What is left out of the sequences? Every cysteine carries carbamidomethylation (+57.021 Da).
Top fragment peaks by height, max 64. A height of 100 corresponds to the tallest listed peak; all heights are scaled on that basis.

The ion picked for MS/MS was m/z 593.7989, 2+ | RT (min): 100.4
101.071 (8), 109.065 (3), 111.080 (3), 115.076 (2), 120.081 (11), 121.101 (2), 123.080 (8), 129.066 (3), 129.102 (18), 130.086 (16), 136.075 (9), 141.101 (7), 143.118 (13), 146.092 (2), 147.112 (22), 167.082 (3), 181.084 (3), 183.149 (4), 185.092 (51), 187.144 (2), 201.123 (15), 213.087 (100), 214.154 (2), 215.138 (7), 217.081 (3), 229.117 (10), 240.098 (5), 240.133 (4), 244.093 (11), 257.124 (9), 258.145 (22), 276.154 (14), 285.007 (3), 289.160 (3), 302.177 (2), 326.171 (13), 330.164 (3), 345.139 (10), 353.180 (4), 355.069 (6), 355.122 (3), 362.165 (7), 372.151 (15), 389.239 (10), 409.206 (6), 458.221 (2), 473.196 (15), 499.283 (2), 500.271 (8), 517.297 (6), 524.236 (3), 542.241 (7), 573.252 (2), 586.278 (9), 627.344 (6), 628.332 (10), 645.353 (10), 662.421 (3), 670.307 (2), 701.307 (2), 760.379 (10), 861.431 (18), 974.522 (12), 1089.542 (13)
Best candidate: PDLTDQQIEK (confidence 99%)
Elemental formula: C50H83N13O20 | Precursor error: -3.8 ppm | Share of listed intensity explained: 79% | Bond coverage: 9 of 9 | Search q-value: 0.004 | Taxon: Phaeodactylum tricornutum | Neutral mass: 1185.583 Da | Residues whose order the peaks leave open: none
What each peak is: 147.112 is y1, 276.154 is y2, 389.239 is y3, 517.297 is y4, 645.353 is y5, 760.379 is y6, 861.431 is y7, 974.522 is y8, 1089.542 is y9, 213.087 is b2, 326.171 is b3, 542.241 is b5, 670.307 is b6, 129.102 is y1-18, 130.086 is y1-17, 258.145 is y2-18, 499.283 is y4-18, 500.271 is y4-17, 627.344 is y5-18, 628.332 is y5-17, 409.206 is b4-18, 524.236 is b5-18, 185.092 is a2, 187.144 is LT-28 internal, 201.123 is DL-28 internal, 215.138 is LT internal, 217.081 is TD internal, 229.117 is DL internal, 244.093 is DQ internal, 257.124 is QQ internal, 330.164 is DLT internal, 345.139 is TDQ internal, 372.151 is DQQ internal, 458.221 is LTDQ internal, 473.196 is TDQQ internal, 101.071 is immonium Q

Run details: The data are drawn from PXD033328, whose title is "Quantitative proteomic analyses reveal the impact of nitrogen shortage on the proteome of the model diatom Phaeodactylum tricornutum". The origin of the sample is Phaeodactylum tricornutum. Recorded for this sample: strain: Pt1 CCMP2561; material: cells; time: 7 days. The digesting enzyme was trypsin. The fragmentation method was HCD, and the measurements were made on Q Exactive HF.